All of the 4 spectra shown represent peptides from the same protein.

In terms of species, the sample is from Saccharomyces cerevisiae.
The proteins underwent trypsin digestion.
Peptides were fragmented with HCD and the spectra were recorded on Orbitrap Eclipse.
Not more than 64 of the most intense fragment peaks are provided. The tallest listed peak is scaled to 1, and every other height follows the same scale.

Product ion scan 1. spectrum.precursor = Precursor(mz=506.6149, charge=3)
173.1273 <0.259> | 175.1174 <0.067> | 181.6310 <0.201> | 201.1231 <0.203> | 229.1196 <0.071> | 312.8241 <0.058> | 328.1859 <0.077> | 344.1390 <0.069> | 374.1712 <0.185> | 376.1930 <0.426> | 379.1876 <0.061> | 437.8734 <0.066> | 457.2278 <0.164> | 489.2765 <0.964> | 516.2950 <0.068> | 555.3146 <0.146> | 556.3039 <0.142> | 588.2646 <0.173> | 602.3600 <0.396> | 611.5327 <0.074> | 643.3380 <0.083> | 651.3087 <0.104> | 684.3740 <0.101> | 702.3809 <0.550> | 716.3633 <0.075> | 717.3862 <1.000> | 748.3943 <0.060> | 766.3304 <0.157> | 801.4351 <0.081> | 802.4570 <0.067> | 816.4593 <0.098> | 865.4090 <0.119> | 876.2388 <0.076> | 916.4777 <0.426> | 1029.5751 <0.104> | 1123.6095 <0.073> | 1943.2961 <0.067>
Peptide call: SLKPEFVDIINSR, confident
Explained peaks: 717.3862 y(6)+, 489.2765 y(4)+, 702.3809 b(6)+, 376.1930 y(3)+, 916.4777 b(8)+, 602.3600 y(5)+, 173.1273 a(2)+, 201.1231 b(2)+, 374.1712 int. PEF, 588.2646 int. PEFVD, 555.3146 b(5)+, 684.3740 b(6)-H2O+, 816.4593 y(7)+, 328.1859 int. VDI, 229.1196 int. DI, 175.1174 y(1)+

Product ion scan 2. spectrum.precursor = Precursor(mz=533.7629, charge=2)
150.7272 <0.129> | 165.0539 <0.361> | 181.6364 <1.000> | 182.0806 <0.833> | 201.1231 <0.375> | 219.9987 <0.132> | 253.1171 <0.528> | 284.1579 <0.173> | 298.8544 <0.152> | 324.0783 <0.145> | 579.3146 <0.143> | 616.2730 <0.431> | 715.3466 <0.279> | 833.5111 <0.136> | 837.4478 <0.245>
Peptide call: DWTNVVVAY, confident
Explained peaks: 182.0806 y(1)+, 253.1171 y(2)+, 616.2730 b(5)+, 715.3466 b(6)+

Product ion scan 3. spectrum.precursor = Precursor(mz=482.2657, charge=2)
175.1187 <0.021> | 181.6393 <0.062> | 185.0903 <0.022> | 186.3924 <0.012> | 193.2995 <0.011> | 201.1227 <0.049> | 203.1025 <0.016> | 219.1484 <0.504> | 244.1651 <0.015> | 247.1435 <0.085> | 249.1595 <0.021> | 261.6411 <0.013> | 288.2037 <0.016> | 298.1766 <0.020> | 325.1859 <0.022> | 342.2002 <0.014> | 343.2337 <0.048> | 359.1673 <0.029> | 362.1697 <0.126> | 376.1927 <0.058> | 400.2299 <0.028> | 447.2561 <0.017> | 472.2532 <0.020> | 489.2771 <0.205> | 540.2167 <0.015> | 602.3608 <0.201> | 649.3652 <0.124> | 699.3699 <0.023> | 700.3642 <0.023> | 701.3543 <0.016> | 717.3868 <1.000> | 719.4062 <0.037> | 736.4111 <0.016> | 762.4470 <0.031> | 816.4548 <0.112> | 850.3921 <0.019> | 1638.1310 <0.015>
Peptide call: FVDIINSR, confident
Explained peaks: 717.3868 y(6)+, 219.1484 a(2)+, 489.2771 y(4)+, 602.3608 y(5)+, 362.1697 b(3)+, 816.4548 y(7)+, 247.1435 b(2)+, 376.1927 y(3)+, 359.1673 y(3)-NH3+, 699.3699 y(6)-H2O+, 700.3642 y(6)-NH3+, 175.1187 y(1)+, 472.2532 y(4)-NH3+, 342.2002 int. DII

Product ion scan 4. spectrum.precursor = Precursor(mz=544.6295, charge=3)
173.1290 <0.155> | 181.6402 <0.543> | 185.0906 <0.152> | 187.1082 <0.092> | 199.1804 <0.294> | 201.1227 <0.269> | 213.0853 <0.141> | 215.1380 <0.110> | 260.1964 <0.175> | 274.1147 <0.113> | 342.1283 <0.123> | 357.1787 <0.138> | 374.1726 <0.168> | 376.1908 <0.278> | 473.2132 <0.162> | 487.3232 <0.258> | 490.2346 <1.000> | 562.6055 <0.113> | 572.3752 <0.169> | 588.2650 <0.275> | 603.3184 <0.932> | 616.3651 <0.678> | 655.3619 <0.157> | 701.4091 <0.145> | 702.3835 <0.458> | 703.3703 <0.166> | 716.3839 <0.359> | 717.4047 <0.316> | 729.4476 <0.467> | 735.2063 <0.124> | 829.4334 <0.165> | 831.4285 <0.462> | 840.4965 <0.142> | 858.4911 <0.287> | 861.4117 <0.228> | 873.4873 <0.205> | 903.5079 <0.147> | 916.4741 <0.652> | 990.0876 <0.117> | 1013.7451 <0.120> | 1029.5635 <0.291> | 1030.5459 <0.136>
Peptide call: SLKPEFVDIINSRN, confident
Explained peaks: 490.2346 y(4)+, 603.3184 y(5)+, 916.4741 b(8)+, 831.4285 y(7)+, 702.3835 b(6)+, 716.3839 y(12)++, 1029.5635 b(9)+, 376.1908 y(3)+, 588.2650 int. PEFVD, 201.1227 b(2)+, 374.1726 int. PEF, 473.2132 y(4)-NH3+, 173.1290 a(2)+

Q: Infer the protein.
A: Triosephosphate isomerase (TPI1, P00942).

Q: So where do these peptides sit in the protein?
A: DWTNVVVAY (156-164), SLKPEFVDIINSR (235-247), SLKPEFVDIINSRN (235-248), FVDIINSR (240-247).

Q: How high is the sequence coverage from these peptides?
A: 23/248 residues (9%).